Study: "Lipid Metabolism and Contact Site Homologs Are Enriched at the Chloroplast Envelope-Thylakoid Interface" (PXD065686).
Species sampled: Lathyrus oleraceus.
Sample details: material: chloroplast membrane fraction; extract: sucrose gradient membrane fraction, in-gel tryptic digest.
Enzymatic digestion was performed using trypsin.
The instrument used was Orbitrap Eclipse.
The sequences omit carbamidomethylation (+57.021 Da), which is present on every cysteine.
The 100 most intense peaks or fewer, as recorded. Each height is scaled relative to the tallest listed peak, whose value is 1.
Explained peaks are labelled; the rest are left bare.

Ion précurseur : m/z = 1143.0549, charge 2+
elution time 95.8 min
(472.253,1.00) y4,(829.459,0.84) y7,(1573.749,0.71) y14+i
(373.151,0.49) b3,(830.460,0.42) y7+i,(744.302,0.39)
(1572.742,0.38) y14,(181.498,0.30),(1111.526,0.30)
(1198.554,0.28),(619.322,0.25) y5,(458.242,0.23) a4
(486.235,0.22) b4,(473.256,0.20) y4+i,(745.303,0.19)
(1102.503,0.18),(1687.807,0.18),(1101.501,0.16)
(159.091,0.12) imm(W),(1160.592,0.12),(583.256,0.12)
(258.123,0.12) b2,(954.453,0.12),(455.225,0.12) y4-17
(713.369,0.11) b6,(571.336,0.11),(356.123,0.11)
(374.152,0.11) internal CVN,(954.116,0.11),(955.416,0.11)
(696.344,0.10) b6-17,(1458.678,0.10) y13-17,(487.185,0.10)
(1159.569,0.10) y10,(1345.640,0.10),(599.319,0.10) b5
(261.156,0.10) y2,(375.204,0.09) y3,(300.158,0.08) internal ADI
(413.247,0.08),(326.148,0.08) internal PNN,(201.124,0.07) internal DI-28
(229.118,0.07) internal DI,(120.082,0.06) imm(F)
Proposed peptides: {"WADILNPGCVNTDPIFPNNK": "secure, 99%"}
PTMs: only the fixed ones
Formula: C102H153N27O31S
Calculated mass: 2284.0947 Da
Error: +0.3 ppm
Protein match: Chlorophyll a-b binding protein, chloroplastic (lhaB, Q41038)
Residues: 168-187
Species: Pisum sativum
Order not shown by the fragments: W1-A2, P7-V10, N11-D13, P14-I15, N19-K20